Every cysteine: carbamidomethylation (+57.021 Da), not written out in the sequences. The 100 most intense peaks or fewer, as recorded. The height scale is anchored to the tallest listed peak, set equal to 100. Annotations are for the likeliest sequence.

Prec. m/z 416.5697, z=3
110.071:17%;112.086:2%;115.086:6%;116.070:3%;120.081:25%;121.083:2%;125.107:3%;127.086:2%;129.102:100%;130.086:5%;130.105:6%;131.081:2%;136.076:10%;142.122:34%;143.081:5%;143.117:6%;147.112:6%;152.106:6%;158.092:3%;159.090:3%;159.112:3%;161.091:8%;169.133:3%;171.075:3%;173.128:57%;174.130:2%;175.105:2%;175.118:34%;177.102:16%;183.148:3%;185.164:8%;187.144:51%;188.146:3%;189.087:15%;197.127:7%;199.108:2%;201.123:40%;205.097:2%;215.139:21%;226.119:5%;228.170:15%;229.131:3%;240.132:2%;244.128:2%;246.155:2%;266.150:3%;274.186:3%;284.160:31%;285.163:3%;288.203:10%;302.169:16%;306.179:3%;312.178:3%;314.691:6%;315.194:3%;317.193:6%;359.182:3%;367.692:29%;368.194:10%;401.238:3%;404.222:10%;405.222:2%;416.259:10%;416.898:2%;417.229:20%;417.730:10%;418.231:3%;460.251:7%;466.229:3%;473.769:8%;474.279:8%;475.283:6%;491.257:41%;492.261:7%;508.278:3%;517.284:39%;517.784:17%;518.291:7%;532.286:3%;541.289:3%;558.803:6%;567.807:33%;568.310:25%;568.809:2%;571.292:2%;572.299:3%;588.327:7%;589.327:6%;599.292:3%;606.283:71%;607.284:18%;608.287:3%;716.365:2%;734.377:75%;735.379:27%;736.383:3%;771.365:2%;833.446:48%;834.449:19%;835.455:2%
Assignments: y(1) +R at 175.118 | y(2) +A at 246.155 | y(3) +A at 317.193 | y(4) +S at 404.222 | y(5) +S at 491.257 | y(6) +D at 606.283 | y(7) +K at 734.377 | y(7)++ at 367.692 | y(8) +V at 833.446 | y(9)++ +I at 473.769 | y(10)++ +S at 517.284 | y(11)++ +T at 567.807 | b(2) +IT at 215.139 | b(3) +S at 302.169 | y(1)-NH3 at 158.092 | y(2)-NH3 at 229.131 | y(7)-H2O at 716.365 | y(7)-NH3++ at 359.182 | y(10)-H2O++ at 508.278 | y(11)-H2O++ at 558.803 | b(2)-H2O at 197.127 | b(3)-H2O at 284.160 | a(2) at 187.144 | int AA-CO at 115.086 | int AA at 143.081 | int TS-CO at 161.091 | int TS-H2O at 171.075 | int SI-CO at 173.128 | int TS at 189.087 | int SI at 201.123 | int VK at 228.170 | int KD at 244.128 | int TSIV at 401.238 | imm(R-NH3) at 112.086 | int SI-CO M+1 at 174.130 | a(2) M+1 at 188.146 | b(3)-H2O M+1 at 285.163 | y(7)++ M+1 at 368.194 | y(4) M+1 at 405.222 | y(5) M+1 at 492.261 | y(10)++ M+1 at 517.784 | y(10)++ M+2 at 518.291 | y(11)++ M+1 at 568.310 | y(11)++ M+2 at 568.809 | y(6) M+1 at 607.284 | y(6) M+2 at 608.287 | y(7) M+1 at 735.379 | y(7) M+2 at 736.383 | y(8) M+1 at 834.449 | y(8) M+2 at 835.455
Peptide: ITSIVKDSSAAR
Estimated probability: 99%
Lower-ranked matches: none found
Mods: none
Precursor error: -0.7 ppm
Share of listed intensity explained: 68%
Bond coverage: 11 of 11
Species: Homo sapiens

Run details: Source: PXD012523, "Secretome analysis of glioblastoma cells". Sampled organism(s): Homo sapiens. Recorded for this sample: strain: LN308 glioblastoma cell line; material: conditioned medium (secretome); medium: serum-free DMEM; extract: ethanol-precipitated proteins, tryptic digest. Cleaved with trypsin. Fragment spectra were generated by HCD and measured on Q Exactive.